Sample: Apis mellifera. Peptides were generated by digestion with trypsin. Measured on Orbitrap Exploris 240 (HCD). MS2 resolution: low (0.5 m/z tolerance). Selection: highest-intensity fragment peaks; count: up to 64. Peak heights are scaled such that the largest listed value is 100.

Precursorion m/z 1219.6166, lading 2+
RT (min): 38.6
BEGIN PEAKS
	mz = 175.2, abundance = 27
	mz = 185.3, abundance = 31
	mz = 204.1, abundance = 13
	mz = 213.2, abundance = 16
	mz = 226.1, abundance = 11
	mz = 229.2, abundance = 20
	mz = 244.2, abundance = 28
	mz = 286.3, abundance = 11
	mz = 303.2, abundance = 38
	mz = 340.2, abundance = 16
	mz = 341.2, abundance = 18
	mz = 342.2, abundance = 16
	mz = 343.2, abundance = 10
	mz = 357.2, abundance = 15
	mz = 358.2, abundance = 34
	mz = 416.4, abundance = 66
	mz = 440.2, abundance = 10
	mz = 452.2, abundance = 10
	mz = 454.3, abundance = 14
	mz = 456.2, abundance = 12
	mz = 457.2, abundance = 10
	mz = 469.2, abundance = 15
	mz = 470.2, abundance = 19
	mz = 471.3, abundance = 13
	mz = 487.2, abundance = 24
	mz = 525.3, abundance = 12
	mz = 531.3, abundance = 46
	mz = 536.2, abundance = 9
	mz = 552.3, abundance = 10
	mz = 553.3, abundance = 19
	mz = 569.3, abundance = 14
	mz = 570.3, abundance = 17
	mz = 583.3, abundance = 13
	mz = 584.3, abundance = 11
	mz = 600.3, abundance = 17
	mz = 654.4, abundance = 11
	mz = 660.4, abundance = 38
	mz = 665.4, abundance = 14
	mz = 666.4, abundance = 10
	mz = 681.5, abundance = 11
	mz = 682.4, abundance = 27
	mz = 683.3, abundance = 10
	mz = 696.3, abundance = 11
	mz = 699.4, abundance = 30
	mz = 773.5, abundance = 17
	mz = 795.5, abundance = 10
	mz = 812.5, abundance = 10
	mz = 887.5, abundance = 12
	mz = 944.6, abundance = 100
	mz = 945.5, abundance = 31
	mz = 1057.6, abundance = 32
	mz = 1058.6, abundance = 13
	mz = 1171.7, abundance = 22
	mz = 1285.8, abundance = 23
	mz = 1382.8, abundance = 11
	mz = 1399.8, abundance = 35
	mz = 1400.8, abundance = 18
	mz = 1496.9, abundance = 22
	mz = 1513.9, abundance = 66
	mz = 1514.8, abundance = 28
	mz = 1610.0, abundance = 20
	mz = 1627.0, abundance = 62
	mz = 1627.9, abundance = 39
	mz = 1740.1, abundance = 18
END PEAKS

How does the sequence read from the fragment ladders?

The precursor is at m/z 1219.6166, its charge is 2+, and its neutral mass is 2437.219 Da.

Reading the y ions from the C-terminus, with water plus a proton (19.018) as the start:
y1 175.2: +156.2 = R
y2 303.2: +128.0 = K/Q
y3 416.4: +113.2 = L/I
y4 531.3: +114.9 = D
y5 660.4: +129.1 = E
y6 773.5: +113.1 = L/I
y7 887.5: +114.0 = N
y8 944.6: +57.1 = G
y9 1057.6: +113.0 = L/I
y10 1171.7: +114.1 = N
y11 1285.8: +114.1 = N
y12 1399.8: +114.0 = N
y13 1513.9: +114.1 = N
y14 1627.0: +113.1 = L/I
y15 1740.1: +113.1 = L/I
MH+ minus the last y ion: 698.1 = an open gap

b series, read from the N-terminus, starting from a proton (1.007):
b2 213.2: +212.2 = perhaps D + P, or L/I + V (order unknown)
b4 456.2: +243.0 = perhaps D + K/Q, or E + N, or G + W, or R + S (order unknown)
b5 570.3: +114.1 = N
b6 699.4: +129.1 = E
b7 812.5: +113.1 = L/I

Together the steps give <gap 212.2><gap 243.0>NELLNNNNLGNLEDL(K/Q)R, with each open stretch written as its mass. L = Leu or Ile.

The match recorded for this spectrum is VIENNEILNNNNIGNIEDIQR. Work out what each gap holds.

212.2 = VI (calculated 212.152)
243.0 = EN (calculated 243.086)
Total: 2437.220 Da calculated, 2437.219 Da from the precursor.

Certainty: confident, 99%
What each peak is: {"175.2": "y1 +R", "303.2": "y2 +Q", "416.4": "y3 +I", "531.3": "y4 +D", "660.4": "y5 +E", "773.5": "y6 +I", "887.5": "y7 +N", "944.6": "y8 +G", "1057.6": "y9 +I", "1171.7": "y10 +N", "1285.8": "y11 +N", "1399.8": "y12 +N", "1513.9": "y13 +N", "1627.0": "y14 +L", "1740.1": "y15 +I", "213.2": "b2 +VI", "456.2": "b4 +EN", "570.3": "b5 +N", "699.4": "b6 +E", "812.5": "b7 +I", "286.3": "y2-NH3", "1382.8": "y12-NH3", "1496.9": "y13-NH3", "1610.0": "y14-NH3", "552.3": "b5-H2O", "553.3": "b5-NH3", "681.5": "b6-H2O", "682.4": "b6-NH3", "795.5": "b7-NH3", "185.3": "a2", "683.3": "b6-NH3 M+1", "945.5": "y8 M+1", "1058.6": "y9 M+1", "1400.8": "y12 M+1", "1514.8": "y13 M+1", "1627.9": "y14 M+1"}